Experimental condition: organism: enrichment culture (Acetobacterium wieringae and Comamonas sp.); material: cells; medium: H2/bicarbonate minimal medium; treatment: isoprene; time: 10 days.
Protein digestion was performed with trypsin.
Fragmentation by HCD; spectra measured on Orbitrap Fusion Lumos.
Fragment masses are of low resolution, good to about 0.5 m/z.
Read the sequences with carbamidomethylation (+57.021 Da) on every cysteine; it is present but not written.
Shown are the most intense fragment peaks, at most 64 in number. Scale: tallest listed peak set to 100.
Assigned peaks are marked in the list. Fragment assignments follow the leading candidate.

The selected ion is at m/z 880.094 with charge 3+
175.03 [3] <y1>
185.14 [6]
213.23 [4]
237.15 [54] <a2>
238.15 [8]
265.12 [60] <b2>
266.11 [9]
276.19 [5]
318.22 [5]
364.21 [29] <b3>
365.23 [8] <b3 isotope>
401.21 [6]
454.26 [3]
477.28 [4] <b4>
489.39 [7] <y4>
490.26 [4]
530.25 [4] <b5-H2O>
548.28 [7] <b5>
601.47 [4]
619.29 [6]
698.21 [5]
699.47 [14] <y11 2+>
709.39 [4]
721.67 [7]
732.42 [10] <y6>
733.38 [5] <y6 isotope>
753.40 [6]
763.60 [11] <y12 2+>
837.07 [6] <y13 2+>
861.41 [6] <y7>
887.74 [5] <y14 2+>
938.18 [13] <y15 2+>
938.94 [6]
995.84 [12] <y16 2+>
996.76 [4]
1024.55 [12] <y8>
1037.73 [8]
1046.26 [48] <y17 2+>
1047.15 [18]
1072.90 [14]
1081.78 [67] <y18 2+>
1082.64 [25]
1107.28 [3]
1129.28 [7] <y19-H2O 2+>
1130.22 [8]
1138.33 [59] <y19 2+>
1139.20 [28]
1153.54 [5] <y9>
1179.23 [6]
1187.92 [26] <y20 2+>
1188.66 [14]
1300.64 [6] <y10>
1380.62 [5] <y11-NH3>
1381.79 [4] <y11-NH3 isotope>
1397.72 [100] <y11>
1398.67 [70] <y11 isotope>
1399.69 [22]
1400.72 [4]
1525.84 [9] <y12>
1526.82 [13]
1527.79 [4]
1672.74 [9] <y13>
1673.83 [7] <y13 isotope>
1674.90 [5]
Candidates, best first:
* TYVIATDTTFKPFEYENEKGER, 99%
Modifications: none
Chemical formula: C119H176N28O40
Calculated mass: 2637.2599 Da
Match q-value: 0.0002